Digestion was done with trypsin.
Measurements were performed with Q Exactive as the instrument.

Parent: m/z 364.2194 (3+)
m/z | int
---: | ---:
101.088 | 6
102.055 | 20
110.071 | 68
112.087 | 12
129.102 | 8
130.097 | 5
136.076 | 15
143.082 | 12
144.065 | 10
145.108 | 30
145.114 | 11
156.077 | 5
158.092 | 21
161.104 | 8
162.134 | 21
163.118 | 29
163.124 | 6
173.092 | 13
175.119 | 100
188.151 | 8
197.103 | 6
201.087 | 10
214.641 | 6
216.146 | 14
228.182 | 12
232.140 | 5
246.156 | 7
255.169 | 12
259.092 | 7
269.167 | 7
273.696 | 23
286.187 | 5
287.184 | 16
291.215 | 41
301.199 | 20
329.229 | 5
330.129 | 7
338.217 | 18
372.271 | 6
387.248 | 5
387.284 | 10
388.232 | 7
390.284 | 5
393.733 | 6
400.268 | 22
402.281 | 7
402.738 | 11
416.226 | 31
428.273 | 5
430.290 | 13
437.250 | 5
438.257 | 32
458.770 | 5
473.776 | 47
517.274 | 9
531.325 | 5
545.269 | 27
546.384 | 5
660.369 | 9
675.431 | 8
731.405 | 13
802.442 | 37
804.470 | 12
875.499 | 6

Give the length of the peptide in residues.
It contains 7 residues.

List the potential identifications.
[+144.1021]-AAEEVK[+144.1021]R [99%]

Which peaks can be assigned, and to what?
102.055 imm(E) | 112.087 imm(R-NH3) | 145.108 cleaved tag | 158.092 y1-NH3 | 175.119 y1 | 188.151 a1 | 216.146 b1 | 273.696 y3^2 | 287.184 b2 | 330.129 int. AEE | 338.217 y4^2 | 388.232 a3 | 393.733 y5-H2O^2 | 402.738 y5^2 | 416.226 b3 | 430.290 y2-NH3 | 438.257 y6^2 | 458.770 b6^2 | 517.274 a4 | 545.269 b4 | 546.384 y3 | 675.431 y4 | 804.470 y5 | 875.499 y6